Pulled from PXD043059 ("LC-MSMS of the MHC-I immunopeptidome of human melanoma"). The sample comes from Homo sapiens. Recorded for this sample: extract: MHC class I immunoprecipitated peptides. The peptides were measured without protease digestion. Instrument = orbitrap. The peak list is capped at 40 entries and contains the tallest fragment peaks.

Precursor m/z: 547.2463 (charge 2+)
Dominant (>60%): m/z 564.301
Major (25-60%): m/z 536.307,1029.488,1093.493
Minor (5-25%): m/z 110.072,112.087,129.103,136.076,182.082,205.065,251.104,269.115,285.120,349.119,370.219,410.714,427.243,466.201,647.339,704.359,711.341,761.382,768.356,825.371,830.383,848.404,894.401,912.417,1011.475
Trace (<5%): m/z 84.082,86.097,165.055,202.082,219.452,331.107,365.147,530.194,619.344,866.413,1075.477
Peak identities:
182.082: y1+
269.115: y2+
530.194: y5+
370.219: b3+
427.243: b4+
564.301: b5+
711.341: b6+
768.356: b7+
825.371: b8+
912.417: b9+
251.104: y2-H2O+
365.147: y4-H2O+
647.339: b6-CH4SO+
704.359: b7-CH4SO+
761.382: b8-CH4SO+
894.401: b9-H2O+
536.307: a5+
1093.493: precursor+
202.082: GGS internal
205.065: M(+15.99)G internal
349.119: M(+15.99)GGS internal
110.072: imm. H
112.087: imm. R-NH3
136.076: imm. Y
Candidate sequences:
  RVNGHM(+15.99)GGSY, near certain
PTMs: oxidation on M6
Elemental formula: C44H68N16O15S
Mass error: +0.9 ppm
Share of listed intensity explained: 72%
Cleavages seen: 7 of 9
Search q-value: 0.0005
Protein's organism: Homo sapiens
Precursor neutral mass: 1092.478 Da